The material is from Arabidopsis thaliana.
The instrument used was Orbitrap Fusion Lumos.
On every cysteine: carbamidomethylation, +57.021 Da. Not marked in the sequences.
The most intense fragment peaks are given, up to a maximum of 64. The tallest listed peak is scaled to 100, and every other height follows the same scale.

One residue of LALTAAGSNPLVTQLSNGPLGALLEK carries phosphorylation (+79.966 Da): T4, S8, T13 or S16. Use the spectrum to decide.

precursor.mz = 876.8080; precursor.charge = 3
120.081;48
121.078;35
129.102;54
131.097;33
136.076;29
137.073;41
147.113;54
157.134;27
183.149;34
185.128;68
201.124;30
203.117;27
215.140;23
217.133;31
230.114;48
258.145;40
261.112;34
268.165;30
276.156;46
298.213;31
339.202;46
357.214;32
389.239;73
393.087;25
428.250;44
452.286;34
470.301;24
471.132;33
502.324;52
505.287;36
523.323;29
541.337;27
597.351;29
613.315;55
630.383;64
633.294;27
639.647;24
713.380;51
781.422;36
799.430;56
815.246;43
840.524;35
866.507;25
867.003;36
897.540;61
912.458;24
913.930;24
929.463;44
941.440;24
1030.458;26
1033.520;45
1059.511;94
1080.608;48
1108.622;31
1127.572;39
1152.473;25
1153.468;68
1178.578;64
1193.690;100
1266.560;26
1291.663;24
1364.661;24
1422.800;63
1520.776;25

The residue carrying it is S16: LALTAAGSNPLVTQLS(+79.97)NGPLGALLEK. Supporting ion data: y11 at 1178.578 and y12 at 1291.663. Fit: S16, not T13. The signal assigned to b9 at 799.430, y11 at 1178.578 and y14 at 1520.776 is compatible with S16 and not with S8. b6 at 541.337, b9 at 799.430 and y11 at 1178.578 can be explained by S16 but not by T4.

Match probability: 0.99
Matched peaks: y1-H2O 129.102, y1 147.113, a2 157.134, b2 185.128, VT internal 201.124, LT internal 215.140, TQ internal 230.114, y2-H2O 258.145, GPL internal 268.165, y2 276.156, b3 298.213, PLGA internal 339.202, ALTA internal 357.214, y3 389.239, b5-H2O 452.286, b5 470.301, y4 502.324, b6-H2O 523.323, b6 541.337, y12-H3PO4++ 597.351, y6 630.383, b9-H2O 781.422, b9 799.430, y8 840.524, y17-H3PO4++ 866.507, y17-H3PO4++ isotope 867.003, y9 897.540, y11-H3PO4 1080.608, y11 1178.578, y12-H3PO4 1193.690, y12 1291.663, y14-H3PO4 1422.800, y14 1520.776